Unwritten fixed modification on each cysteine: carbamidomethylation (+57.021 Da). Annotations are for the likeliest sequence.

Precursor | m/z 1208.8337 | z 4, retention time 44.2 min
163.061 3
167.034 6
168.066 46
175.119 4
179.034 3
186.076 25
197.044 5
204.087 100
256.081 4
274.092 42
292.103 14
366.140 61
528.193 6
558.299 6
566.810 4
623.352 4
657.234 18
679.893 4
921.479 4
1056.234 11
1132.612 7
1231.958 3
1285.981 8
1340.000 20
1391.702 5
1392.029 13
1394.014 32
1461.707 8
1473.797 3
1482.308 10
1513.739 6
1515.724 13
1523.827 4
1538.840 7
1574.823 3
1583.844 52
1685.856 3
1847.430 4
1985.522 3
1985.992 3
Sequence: none found
Precursor neutral mass: 4831.306 Da

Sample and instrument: The sample: material: plasma. The digesting enzyme was trypsin. Fragmentation type: HCD.